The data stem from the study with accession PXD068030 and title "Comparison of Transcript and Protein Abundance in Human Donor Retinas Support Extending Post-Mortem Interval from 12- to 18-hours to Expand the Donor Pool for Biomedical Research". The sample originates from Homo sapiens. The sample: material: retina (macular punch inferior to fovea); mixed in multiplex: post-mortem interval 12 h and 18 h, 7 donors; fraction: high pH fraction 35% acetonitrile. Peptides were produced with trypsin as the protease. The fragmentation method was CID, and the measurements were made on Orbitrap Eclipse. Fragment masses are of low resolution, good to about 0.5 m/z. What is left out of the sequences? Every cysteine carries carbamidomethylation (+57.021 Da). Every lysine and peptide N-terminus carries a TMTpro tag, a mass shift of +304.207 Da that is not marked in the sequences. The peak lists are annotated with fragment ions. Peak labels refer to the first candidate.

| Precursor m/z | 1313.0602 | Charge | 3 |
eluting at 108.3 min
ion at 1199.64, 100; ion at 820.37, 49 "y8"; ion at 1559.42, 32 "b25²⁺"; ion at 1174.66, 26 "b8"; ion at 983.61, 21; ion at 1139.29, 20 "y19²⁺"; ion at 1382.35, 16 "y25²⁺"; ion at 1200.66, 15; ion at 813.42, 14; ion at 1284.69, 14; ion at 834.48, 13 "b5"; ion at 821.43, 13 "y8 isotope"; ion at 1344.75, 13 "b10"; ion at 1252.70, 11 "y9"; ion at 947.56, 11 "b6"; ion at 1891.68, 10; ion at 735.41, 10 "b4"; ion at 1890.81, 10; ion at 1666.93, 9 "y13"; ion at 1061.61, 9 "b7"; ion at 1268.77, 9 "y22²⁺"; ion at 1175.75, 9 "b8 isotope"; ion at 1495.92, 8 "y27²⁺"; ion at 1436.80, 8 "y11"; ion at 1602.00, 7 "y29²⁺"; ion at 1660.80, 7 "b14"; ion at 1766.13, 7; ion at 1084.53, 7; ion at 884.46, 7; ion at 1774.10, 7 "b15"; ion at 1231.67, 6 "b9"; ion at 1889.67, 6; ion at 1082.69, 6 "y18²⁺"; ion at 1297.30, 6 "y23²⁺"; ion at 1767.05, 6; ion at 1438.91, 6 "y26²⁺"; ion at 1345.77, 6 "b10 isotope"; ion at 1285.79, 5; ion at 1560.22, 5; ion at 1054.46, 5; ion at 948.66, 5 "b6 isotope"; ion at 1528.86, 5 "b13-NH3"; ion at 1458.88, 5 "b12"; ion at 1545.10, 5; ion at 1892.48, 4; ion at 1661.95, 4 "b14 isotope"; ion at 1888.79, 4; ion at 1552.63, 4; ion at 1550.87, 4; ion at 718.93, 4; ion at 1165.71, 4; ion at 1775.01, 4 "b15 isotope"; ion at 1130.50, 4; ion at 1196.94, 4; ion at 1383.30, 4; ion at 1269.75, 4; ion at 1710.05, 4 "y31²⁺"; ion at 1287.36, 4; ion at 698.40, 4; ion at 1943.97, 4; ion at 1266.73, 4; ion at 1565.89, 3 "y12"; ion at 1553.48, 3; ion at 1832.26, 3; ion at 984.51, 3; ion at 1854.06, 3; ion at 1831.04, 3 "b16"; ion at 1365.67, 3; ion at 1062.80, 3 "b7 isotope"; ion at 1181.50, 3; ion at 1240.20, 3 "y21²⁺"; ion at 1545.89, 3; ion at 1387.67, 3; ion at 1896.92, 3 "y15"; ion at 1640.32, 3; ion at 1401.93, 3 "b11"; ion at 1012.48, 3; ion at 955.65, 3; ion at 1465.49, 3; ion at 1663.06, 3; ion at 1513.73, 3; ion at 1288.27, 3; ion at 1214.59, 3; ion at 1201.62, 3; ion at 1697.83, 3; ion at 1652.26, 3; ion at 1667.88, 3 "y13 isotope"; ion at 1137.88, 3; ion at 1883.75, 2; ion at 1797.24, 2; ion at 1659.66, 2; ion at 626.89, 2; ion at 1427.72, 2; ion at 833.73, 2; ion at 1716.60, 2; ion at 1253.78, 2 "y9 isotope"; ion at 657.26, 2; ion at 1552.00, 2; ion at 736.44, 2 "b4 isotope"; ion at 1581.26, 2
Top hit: TITDVINIGIGGSDLGPLMVTEALKPYSSGGPR [99%]
Molecular formula: C162[13C]14H292N40[15N]4O54S; Precursor error: +1.5 ppm; Matched intensity: 50%; Bonds covered: 19 of 32; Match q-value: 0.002; Source protein: Glucose-6-phosphate isomerase (GPI, P06744); Position in protein: 148-180; Order taken from the database: T1-I2, T3-D4, S13-D14, P17-L18, M19-V20, A23-L24, P26-R33